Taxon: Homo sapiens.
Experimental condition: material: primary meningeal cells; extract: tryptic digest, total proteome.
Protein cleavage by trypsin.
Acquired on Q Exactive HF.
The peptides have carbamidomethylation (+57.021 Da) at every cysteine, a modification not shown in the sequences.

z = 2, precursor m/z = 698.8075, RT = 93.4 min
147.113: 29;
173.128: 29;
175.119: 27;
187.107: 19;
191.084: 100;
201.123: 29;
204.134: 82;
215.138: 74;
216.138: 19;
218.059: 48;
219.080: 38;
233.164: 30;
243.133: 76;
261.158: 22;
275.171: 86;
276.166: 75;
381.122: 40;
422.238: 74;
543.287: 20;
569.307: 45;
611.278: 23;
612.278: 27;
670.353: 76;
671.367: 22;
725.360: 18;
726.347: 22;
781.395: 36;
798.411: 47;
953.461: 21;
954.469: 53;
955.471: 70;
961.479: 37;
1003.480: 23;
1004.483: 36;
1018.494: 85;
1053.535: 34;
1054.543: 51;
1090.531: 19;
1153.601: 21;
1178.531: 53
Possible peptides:
* SMCGYQTFFAGK | 0.99
PTMs: only the fixed ones
Calculated mass: 1395.5951 Da
Cleavages seen: 10 of 11
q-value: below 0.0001
Measured neutral mass: 1395.600 Da
Peak annotations: y1 (147.113), y2-NH3 (187.107), a2 (191.084), y2 (204.134), CG internal (218.059), b2 (219.080), y3 (275.171), CGY internal (381.122), y4 (422.238), y5 (569.307), y6 (670.353), y7 (798.411), y8 (961.479), y9 (1018.494), y10 (1178.531)